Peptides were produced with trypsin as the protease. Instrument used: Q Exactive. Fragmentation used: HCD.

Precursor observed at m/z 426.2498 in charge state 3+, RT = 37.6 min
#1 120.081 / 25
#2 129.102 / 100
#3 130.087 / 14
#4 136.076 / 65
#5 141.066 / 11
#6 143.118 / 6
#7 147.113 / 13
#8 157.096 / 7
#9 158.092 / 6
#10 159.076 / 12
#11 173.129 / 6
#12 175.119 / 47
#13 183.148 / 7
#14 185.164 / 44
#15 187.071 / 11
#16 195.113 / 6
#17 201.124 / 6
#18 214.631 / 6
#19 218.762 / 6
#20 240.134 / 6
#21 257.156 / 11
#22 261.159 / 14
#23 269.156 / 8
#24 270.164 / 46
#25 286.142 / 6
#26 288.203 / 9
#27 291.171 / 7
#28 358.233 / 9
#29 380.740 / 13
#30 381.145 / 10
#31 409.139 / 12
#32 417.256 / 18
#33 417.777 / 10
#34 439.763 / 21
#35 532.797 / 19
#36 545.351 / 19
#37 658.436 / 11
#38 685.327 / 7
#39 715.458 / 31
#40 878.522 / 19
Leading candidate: LVGEYGLKNKR
P(correct): 0.99
PTMs: none | Elemental formula: C57H97N17O16 | Share of listed intensity explained: 63% | Measured neutral mass: 1275.728 Da
Peak annotations: 175.119 y1 +R, 417.256 y3 +NK, 545.351 y4 +K, 658.436 y5 +L, 715.458 y6 +G, 358.233 y6^2, 878.522 y7 +Y, 439.763 y7^2, 532.797 y9^2 +GE, 158.092 y1-NH3, 185.164 a2, 129.102 int. VG-CO, 157.096 int. VG, 159.076 int. GE-CO, 187.071 int. GE, 286.142 int. VGE, 136.076 Y immonium